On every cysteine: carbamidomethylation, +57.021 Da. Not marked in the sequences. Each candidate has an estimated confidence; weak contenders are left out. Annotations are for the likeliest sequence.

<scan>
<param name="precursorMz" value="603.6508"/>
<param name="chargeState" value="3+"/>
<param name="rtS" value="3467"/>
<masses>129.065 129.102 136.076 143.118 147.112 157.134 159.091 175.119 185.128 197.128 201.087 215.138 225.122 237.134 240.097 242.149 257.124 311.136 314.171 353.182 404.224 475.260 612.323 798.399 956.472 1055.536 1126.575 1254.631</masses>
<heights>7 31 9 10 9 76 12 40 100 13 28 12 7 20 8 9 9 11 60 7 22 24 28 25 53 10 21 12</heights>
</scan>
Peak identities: 175.119 y1 +R; 404.224 y3 +TQ; 475.260 y4 +A; 612.323 y5 +H; 798.399 y6 +W; 956.472 y8 +SA; 1055.536 y9 +V; 1126.575 y10 +A; 1254.631 y11 +Q; 185.128 b2 +LA; 314.171 b3 +E; 157.134 a2; 201.087 int. AE; 242.149 int. IQ; 257.124 int. QQ; 159.091 Imm-W
ID: LAEIQQAVSAWHATQR
Match confidence: 0.99
Also possible: nothing close
Error: -1.3 ppm
Share of listed intensity explained: 78%
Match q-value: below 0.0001
Stretches of unproven order: L1-A2, I4-Q5, S9-A10, T14-Q15

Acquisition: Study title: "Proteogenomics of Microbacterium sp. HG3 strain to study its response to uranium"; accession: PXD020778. Sample: Microbacterium sp. Enzyme: trypsin. Measured on Q Exactive HF.